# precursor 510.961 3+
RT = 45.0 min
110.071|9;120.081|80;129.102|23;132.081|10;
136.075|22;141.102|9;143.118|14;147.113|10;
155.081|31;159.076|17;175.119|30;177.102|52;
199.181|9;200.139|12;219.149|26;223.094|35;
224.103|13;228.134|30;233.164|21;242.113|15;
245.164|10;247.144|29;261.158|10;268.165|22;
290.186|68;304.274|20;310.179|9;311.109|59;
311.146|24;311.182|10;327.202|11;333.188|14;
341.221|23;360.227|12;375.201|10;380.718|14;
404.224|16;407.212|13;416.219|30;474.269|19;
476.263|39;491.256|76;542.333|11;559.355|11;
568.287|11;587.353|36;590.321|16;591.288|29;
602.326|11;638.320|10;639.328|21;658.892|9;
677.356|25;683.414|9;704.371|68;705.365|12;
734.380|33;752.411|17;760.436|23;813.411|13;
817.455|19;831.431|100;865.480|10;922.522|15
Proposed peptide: FVLNLIPGSVSATGR - 99%
PTMs: none
Elemental formula: C69H115N19O20
Backbone bonds with an ion: 12 of 14
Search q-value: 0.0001
From protein: MCM2/3/5 family protein (TGGT1_216730, S7VUI4)
Location: 498-512
Species: Toxoplasma gondii
Measured neutral mass: 1529.861 Da
Residues whose order the peaks leave open: F1-V2, T13-G14
Peak annotations:
831.431	y9
120.081	immonium F
491.256	y5
587.353	b5
734.380	y8
416.219	y9++
175.119	y1
247.144	b2
219.149	a2
677.356	y7
268.165	int IPG
474.269	b4
404.224	y4
590.321	y6
242.113	int PGS
333.188	y3
224.103	int PGS-H2O
407.212	y9-H2O++
360.227	b3
327.202	int VLN
559.355	a5
683.414	b6-NH3

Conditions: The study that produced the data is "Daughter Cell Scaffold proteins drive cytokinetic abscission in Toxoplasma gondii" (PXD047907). The sample was prepared from Toxoplasma gondii GT1. enzyme=trypsin. Run on Q Exactive.